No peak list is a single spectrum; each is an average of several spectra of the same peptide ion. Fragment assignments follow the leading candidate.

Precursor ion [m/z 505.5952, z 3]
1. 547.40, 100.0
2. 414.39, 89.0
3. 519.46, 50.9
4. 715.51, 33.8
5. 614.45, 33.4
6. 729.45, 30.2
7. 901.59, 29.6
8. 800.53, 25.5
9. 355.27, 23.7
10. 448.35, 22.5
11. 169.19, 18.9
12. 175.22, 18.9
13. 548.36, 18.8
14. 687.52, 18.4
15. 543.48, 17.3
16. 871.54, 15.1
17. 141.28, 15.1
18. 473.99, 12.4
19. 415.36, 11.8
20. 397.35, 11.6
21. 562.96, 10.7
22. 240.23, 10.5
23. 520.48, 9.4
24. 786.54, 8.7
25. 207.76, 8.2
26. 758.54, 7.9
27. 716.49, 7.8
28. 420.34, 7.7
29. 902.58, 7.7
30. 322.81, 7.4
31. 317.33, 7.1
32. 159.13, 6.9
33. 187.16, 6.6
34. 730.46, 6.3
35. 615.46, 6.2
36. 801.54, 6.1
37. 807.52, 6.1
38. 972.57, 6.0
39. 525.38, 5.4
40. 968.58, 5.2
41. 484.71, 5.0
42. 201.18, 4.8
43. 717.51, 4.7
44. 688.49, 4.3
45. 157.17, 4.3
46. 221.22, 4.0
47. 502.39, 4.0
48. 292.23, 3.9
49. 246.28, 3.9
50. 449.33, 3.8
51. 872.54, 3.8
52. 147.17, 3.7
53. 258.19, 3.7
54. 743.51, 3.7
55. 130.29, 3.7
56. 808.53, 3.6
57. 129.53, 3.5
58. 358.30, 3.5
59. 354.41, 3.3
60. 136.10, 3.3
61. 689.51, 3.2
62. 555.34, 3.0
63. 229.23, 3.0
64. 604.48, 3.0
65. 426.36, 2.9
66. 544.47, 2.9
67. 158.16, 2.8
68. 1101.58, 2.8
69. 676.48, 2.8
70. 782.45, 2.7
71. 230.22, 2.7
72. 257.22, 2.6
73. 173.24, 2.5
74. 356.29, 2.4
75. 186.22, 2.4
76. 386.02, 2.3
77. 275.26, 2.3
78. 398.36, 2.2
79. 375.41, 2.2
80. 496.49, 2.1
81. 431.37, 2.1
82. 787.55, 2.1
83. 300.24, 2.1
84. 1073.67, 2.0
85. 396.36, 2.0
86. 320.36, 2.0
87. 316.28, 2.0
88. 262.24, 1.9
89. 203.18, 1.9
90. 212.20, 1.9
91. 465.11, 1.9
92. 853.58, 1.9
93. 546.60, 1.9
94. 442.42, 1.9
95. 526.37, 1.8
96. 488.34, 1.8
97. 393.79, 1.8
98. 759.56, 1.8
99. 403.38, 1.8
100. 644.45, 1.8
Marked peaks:
* 175.22 = y1
* 246.28 = y2
* 317.33 = y3
* 414.39 = y4
* 207.76 = y4^2
* 543.48 = y5
* 614.45 = y6
* 729.45 = y7
* 800.53 = y8
* 871.54 = y9
* 968.58 = y10
* 448.35 = b4
* 547.40 = b5
* 644.45 = b6
* 715.51 = b7
* 358.30 = b7^2
* 786.54 = b8
* 901.59 = b9
* 972.57 = b10
* 1101.58 = b11
* 229.23 = y2-17
* 300.24 = y3-17
* 396.36 = y4-18
* 397.35 = y4-17
* 519.46 = a5
* 687.52 = a7
* 136.10 = imm. Y
* 398.36 = y4-17 13C
* 415.36 = y4 13C
* 449.33 = b4 13C
* 544.47 = y5 13C
* 548.36 = b5 13C
* 615.46 = y6 13C
* 716.49 = b7 13C
* 730.46 = y7 13C
* 787.55 = b8 13C
* 801.54 = y8 13C
* 872.54 = y9 13C
* 902.58 = b9 13C
Possible identities:
#1 RYGAVPAADAEPAAR, 99%
Monoisotopic mass: 1513.7637 Da | Explained intensity: 69% | Backbone bonds with an ion: 11 of 14 | Order not fixed by the main ion series: R1-A4

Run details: The sample was obtained from Zea mays. Tandem mass spectra were obtained by HCD. Expect fragment mass errors of up to 0.5 m/z.